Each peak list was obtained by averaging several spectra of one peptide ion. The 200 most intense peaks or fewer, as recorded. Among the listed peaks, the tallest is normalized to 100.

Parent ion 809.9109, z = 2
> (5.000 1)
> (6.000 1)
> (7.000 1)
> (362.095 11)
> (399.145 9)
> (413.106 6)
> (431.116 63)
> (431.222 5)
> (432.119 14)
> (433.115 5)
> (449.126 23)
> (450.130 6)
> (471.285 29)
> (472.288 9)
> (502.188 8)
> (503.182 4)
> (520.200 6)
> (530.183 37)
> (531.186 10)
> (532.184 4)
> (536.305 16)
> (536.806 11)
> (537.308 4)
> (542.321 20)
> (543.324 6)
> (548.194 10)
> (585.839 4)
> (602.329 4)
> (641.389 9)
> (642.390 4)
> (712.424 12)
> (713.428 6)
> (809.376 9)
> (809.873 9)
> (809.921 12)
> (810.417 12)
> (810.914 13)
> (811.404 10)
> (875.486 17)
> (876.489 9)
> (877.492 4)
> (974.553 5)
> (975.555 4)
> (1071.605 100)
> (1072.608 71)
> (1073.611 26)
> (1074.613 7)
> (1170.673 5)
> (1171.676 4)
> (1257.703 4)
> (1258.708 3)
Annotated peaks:
| m/z | ion |
|---|---|
| 471.285 | y4 |
| 542.321 | y5 |
| 641.389 | y6 |
| 712.424 | y7 |
| 875.486 | y8 |
| 974.553 | y9 |
| 1071.605 | y10 |
| 536.305 | y10^2+ |
| 1170.673 | y11 |
| 585.839 | y11^2+ |
| 1257.703 | y12 |
| 362.095 | b3 |
| 449.126 | b4 |
| 548.194 | b5 |
| 431.116 | b4-H2O |
| 530.183 | b5-H2O |
| 520.200 | a5 |
| 431.222 | PVYA internal |
| 432.119 | b4-H2O isotope |
| 433.115 | b4-H2O 2nd isotope |
| 450.130 | b4 isotope |
| 472.288 | y4 isotope |
| 531.186 | b5-H2O isotope |
| 532.184 | b5-H2O 2nd isotope |
| 536.806 | y10^2+ isotope |
| 537.308 | y10^2+ 2nd isotope |
| 543.324 | y5 isotope |
| 642.390 | y6 isotope |
| 713.428 | y7 isotope |
| 876.489 | y8 isotope |
| 877.492 | y8 2nd isotope |
| 975.555 | y9 isotope |
| 1072.608 | y10 isotope |
| 1073.611 | y10 2nd isotope |
| 1074.613 | y10 3rd isotope |
| 1171.676 | y11 isotope |
| 1258.708 | y12 isotope |
Interpretation: DDMSVPVYAVAPLNK
Reliability: confident
Chemical formula: C72H115N17O23S | Calculated mass: 1617.8072 Da | Intensity explained: 86% | Bonds covered: 9 of 14 | Source protein: DIMBOA UDP-glucosyltransferase BX8 (Bx8, Q8W2B7) | Residues whose order the peaks leave open: D1-M3, P12-K15

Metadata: The sample was prepared from Zea mays. Fragmented by CID.